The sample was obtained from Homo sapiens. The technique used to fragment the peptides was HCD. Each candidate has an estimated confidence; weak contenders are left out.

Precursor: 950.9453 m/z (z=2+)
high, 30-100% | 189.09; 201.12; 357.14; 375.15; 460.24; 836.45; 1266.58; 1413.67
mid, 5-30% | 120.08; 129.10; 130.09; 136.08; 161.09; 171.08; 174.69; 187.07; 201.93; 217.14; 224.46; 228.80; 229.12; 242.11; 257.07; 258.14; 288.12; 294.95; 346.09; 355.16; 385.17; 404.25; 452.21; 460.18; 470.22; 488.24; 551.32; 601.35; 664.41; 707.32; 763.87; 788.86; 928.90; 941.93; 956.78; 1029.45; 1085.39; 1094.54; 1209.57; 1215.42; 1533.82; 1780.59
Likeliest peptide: STADIFGDEEGDLFKEK, probability 99%
Modified residues: none | Molecular formula: C83H125N19O32 | Intensity explained: 78% | Order not shown by the fragments: S1-T2, A3-D4, G11-D12, K15-K17
Assignments: 404.25 -> y3, 551.32 -> y4, 664.41 -> y5, 836.45 -> y7, 1094.54 -> y9, 1209.57 -> y10, 1266.58 -> y11, 1413.67 -> y12, 707.32 -> y12++, 763.87 -> y13++, 189.09 -> b2, 375.15 -> b4, 488.24 -> b5, 129.10 -> y1-H2O, 130.09 -> y1-NH3, 258.14 -> y2-H2O, 171.08 -> b2-H2O, 242.11 -> b3-H2O, 357.14 -> b4-H2O, 470.22 -> b5-H2O, 161.09 -> a2, 460.24 -> a5, 941.93 -> precursor-H2O++, 187.07 -> internal AD, 201.12 -> internal DI-CO, 229.12 -> internal DI, 288.12 -> internal TAD, 120.08 -> immonium F